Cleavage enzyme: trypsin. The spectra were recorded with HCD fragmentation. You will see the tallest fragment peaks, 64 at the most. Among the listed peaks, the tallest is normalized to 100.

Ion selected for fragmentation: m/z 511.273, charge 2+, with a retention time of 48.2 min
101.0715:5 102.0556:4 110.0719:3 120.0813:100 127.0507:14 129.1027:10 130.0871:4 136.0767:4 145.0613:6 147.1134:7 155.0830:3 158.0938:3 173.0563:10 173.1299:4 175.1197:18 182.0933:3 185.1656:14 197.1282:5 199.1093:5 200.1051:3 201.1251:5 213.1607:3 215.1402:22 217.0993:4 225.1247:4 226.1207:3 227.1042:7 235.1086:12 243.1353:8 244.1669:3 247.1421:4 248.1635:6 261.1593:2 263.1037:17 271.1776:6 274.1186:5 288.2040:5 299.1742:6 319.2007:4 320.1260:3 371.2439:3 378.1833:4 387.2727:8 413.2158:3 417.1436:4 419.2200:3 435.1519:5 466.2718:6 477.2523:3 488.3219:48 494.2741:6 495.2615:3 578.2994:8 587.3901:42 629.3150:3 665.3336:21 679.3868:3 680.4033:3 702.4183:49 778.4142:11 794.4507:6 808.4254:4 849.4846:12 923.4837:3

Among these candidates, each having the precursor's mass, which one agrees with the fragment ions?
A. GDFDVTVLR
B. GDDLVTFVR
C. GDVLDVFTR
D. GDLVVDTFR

A
Matching the b and y ions to the spectrum gives 10 for A, 3 for B, 3 for C and 3 for D.

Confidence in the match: near certain, 99%
Peak identities: 120.0813 is immonium F | 145.0613 is a(2) | 158.0938 is y(1)-NH3 | 173.0563 is b(2) | 173.1299 is int(VT-CO) | 175.1197 is y(1) | 185.1656 is int(VL-CO) | 201.1251 is int(VT) | 213.1607 is int(VL) | 235.1086 is int(DF-CO) | 263.1037 is int(DF) | 271.1776 is y(2)-NH3 | 288.2040 is y(2) | 320.1260 is b(3) | 387.2727 is y(3) | 417.1436 is b(4)-H2O | 435.1519 is b(4) | 488.3219 is y(4) | 587.3901 is y(5) | 702.4183 is y(6) | 849.4846 is y(7)